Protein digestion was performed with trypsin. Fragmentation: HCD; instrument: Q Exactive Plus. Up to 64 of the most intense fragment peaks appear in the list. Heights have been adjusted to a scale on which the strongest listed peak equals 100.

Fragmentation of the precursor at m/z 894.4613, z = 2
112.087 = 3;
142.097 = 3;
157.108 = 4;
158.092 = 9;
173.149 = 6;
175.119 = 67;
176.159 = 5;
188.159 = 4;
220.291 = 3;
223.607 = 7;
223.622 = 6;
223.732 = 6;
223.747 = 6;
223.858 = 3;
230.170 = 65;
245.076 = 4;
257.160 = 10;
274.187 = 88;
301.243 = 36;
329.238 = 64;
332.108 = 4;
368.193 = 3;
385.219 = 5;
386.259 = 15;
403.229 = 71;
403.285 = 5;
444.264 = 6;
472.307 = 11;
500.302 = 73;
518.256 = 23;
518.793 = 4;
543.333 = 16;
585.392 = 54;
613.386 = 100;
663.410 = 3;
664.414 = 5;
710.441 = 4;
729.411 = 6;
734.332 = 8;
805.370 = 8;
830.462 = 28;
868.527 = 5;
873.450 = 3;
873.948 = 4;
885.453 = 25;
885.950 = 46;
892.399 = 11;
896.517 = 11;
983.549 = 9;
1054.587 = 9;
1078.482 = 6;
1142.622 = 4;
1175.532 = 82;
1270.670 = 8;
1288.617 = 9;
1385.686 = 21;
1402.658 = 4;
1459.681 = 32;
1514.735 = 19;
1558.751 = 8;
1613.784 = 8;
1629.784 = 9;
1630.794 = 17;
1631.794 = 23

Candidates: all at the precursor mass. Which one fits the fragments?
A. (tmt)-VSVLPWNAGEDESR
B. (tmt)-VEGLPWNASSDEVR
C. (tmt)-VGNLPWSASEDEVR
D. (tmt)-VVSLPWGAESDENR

(tmt)-VGNLPWSASEDEVR, labeled C. Matched b and y ions: 4 for A, 10 for B, 23 for C and 4 for D.

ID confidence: firm
Fragment assignments:
imm. R-NH3 112.087
y1-H2O 157.108
y1-NH3 158.092
y1 175.119
intact tag 230.170
int. ED 245.076
y2-NH3 257.160
y2 274.187
a1 301.243
b1 329.238
int. SED 332.108
y3-H2O 385.219
b2 386.259
y3 403.229
a3 472.307
b3 500.302
y4 518.256
a4 585.392
b4 613.386
b5 710.441
y6 734.332
y7 805.370
a6 868.527
parent-H2O 2+ 885.453
parent-NH3 2+ 885.950
y8 892.399
b6 896.517
b7 983.549
b8 1054.587
y9 1078.482
y10 1175.532
b10 1270.670
y11 1288.617
b11 1385.686
y12 1402.658
y13 1459.681
b12 1514.735